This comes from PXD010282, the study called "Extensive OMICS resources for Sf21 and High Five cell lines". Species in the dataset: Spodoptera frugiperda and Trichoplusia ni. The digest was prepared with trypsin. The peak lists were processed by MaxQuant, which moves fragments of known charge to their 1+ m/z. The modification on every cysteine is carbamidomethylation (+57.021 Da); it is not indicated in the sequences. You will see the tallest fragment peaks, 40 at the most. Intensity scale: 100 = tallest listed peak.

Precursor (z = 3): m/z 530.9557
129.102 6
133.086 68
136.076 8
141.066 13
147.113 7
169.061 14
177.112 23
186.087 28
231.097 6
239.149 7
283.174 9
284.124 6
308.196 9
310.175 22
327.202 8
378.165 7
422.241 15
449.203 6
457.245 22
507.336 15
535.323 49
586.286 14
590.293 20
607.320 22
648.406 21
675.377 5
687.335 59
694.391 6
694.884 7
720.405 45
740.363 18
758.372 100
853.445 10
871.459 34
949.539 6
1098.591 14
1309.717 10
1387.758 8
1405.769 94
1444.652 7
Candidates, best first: {"ANPPLGGLLATEFYK": "99%"}
Theoretical neutral mass: 1589.8453 Da
Matched intensity: 77%
Source protein: Bifunctional glutamate/proline--tRNA ligase (LOC113498448, A0A7E5W0U1)
Location: 8-22
Organism: Trichoplusia ni
Neutral mass: 1589.845 Da
Fragment assignments: 758.372 y6 | 1405.769 y13 | 687.335 y5 | 535.323 PPLGGL internal | 720.405 b8 | 871.459 y7 | 186.087 b2 | 457.245 y3 | 310.175 y2 | 607.320 b7 | 590.293 b7-NH3 | 740.363 y6-H2O | 422.241 NPPL internal | 169.061 b2-NH3 | 586.286 y4 | 1098.591 y10 | 853.445 y7-H2O | 308.196 PPL internal | 136.076 immonium Y | 1387.758 y13-H2O | 147.113 y1 | 378.165 TEF internal | 694.884 y13-NH3++ | 231.097 TE internal | 694.391 y13-H2O++ | 129.102 y1-H2O | 449.203 ATEF internal